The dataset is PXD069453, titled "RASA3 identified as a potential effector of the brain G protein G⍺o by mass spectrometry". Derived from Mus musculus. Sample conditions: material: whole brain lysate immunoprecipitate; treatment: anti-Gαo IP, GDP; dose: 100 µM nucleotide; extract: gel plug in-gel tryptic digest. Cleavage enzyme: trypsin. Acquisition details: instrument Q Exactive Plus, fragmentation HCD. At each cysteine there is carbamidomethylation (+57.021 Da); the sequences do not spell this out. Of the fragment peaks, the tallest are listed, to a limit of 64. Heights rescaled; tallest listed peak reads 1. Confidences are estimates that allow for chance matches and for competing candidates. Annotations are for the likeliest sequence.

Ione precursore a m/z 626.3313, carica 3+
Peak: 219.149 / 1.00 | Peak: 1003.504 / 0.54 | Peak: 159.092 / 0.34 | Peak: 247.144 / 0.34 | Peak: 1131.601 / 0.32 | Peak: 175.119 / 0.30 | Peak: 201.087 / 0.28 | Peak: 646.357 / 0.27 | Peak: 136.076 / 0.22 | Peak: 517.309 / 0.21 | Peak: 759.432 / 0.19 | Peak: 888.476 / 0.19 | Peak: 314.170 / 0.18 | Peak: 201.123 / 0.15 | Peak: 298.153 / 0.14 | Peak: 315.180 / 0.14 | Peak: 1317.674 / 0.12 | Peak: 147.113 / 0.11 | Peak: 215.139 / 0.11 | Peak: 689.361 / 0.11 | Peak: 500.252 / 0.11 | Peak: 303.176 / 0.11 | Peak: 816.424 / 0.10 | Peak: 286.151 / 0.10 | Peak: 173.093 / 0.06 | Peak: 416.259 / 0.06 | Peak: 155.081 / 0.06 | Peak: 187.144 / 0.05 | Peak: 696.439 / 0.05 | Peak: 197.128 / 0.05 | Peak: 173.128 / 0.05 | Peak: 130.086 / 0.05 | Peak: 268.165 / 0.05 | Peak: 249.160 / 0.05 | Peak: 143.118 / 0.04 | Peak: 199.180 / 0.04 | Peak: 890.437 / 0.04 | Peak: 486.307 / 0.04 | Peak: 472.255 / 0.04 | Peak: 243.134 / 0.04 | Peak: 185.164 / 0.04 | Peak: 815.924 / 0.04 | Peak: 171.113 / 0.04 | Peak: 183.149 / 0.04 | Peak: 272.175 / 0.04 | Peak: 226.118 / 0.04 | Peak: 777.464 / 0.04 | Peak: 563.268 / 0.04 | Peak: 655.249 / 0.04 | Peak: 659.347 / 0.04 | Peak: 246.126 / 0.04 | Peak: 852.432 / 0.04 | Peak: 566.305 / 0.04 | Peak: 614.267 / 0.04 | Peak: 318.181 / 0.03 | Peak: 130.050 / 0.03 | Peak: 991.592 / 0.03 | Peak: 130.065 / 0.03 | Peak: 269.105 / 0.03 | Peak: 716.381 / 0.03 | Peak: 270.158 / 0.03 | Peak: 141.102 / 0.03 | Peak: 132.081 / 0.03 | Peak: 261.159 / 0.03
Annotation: a2 = 219.149; y8 = 1003.504; imm(W) = 159.092; b2 = 247.144; y9 = 1131.601; y1 = 175.119; internal AE = 201.087; y5 = 646.357; y4 = 517.309; y6 = 759.432; y7 = 888.476; internal AEL = 314.170; internal WK = 315.180; y10 = 1317.674; internal TI = 215.139; internal AELW = 500.252; y2 = 303.176; y2-NH3 = 286.151; internal AE-CO = 173.093; y3 = 416.259; internal TI-CO = 187.144; internal TI-H2O = 197.128; internal VA-CO = 143.118; internal EL = 243.134; y13 2+ = 815.924; internal VA = 171.113; y10 2+ = 659.347; y9 2+ = 566.305; b3 = 318.181
Potential peptides:
* FVAELWKDEIQ[Deamidated]TIQR 99%
Modified residues: deamidation on Q11
Molecular formula: C86H133N21O26
Calculated monoisotopic mass: 1875.9731 Da
Matched intensity: 73%
Bond coverage: 12 of 14
From protein: Myosin-10 (Myh10, Q5SV64)
Position in protein: 624-638
Taxon: Mus musculus